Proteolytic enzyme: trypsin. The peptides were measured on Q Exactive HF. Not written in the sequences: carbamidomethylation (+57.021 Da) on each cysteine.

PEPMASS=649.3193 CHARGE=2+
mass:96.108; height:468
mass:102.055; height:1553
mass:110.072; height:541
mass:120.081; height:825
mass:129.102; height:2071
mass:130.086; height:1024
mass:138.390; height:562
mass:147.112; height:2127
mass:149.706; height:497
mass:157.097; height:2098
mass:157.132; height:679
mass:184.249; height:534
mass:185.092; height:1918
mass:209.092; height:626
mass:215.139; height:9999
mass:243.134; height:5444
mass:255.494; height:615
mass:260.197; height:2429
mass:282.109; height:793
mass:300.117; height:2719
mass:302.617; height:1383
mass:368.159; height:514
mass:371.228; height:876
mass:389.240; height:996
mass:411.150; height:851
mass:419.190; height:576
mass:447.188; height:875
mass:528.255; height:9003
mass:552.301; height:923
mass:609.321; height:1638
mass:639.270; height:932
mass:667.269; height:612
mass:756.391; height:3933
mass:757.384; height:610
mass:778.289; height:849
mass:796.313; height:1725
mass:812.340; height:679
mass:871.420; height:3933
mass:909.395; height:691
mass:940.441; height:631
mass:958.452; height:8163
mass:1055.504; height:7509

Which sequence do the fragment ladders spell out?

For precursor m/z 649.3193 and charge 2+: neutral mass 1296.624 Da.

Reading the y ions from the C-terminus, with water plus a proton (19.018) as the start:
y1 147.112: +128.094 = K
y2 260.197: +113.085 = L/I
y3 389.240: +129.043 = E
y4 552.301: +163.061 = Y
y5 609.321: +57.020 = G
y6 756.391: +147.070 = F
y7 871.420: +115.029 = D
y8 958.452: +87.032 = S
y9 1055.504: +97.052 = P
From the last y ion to the intact peptide (MH+): 242.13 = a gap that fits E + L/I, or K + N (order open)

b series from the N-terminal end, starting value H+ (1.007):
b2 243.134: +242.127 = a gap that fits E + L/I, or K + N (order open)
b ion 909.395: +666.261 = an unassigned stretch
Remainder from the last b ion to MH+ minus water: 370.23 = an unassigned stretch

Sequence with mass gaps: [242.127]PSDFGYELK. Leu and Ile weigh the same, so both are written L.

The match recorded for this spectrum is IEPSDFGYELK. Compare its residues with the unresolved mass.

242.127: IE, 242.127 by calculation
Its calculated mass is 1296.624 Da, and the precursor gives 1296.624.

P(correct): 99%
Fragment annotation:
- immonium E, 102.055
- immonium F, 120.081
- y1-18, 129.102
- y1-17, 130.086
- y1, 147.112
- internal-PS-28, 157.097
- internal-PS, 185.092
- a2, 215.139
- b2, 243.134
- y2, 260.197
- internal-PSD-18, 282.109
- internal-PSD, 300.117
- internal-FGY, 368.159
- y3-18, 371.228
- y3, 389.240
- internal-PSDF, 447.188
- y9(2+), 528.255
- y4, 552.301
- y5, 609.321
- internal-PSDFGY, 667.269
- y6, 756.391
- y7, 871.420
- b8, 909.395
- y8-18, 940.441
- y8, 958.452
- y9, 1055.504